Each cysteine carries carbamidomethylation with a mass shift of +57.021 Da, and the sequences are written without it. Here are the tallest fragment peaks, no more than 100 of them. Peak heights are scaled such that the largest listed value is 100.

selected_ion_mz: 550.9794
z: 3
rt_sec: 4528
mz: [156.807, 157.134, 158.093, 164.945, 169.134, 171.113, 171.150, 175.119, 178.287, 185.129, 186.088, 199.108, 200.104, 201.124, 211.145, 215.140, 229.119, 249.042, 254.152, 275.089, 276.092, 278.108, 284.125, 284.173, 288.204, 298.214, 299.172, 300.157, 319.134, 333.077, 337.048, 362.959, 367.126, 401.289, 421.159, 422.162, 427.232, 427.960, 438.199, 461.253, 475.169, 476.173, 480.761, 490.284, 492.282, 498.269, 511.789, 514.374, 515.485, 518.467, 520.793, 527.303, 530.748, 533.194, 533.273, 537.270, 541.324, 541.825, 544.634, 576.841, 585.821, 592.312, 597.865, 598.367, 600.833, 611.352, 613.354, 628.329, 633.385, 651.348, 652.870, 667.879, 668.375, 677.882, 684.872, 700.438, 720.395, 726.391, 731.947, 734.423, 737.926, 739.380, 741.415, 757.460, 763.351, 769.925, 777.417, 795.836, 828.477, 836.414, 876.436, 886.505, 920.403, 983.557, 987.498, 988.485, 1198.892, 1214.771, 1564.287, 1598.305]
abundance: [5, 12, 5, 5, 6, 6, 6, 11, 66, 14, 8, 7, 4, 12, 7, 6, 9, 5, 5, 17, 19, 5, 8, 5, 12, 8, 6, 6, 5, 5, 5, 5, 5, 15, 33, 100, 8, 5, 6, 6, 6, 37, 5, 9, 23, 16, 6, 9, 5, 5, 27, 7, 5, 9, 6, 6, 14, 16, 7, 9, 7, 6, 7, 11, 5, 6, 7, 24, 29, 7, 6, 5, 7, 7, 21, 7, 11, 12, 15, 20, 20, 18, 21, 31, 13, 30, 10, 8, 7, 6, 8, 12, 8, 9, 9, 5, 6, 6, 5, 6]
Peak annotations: 175.119 = y1, 288.204 = y2, 401.289 = y3, 514.374 = y4, 700.438 = y6, 757.460 = y7, 886.505 = y8, 983.557 = y9, 492.282 = y9++, 520.793 = y10++, 186.088 = b2, 299.172 = b3, 427.232 = b4, 498.269 = b5, 611.352 = b6, 668.375 = b7, 511.789 = y10-H2O++, 667.879 = y13-H2O++, 651.348 = b7-NH3, 158.093 = a2
Candidate sequences:
* NALQALGPEGGEIILR, 99%
Calculated mass: 1649.9101 Da | Matched intensity: 20% | Bond coverage: 13 of 15 | Protein match: Sensory histidine kinase/phosphatase NtrB (glnL, P0AFB6) | Residues: 248-263 | Taxon: Escherichia coli | Measured neutral mass: 1649.916 Da | Residues the ladder does not order: N1-A2, G11-E12

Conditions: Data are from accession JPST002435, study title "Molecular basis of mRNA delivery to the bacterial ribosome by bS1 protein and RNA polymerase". Species sampled: Escherichia coli. Sample conditions: fraction: peptide SEC fraction 9. For digestion, trypsin was used. Tandem mass spectra were obtained on Orbitrap Fusion Lumos by means of HCD fragmentation.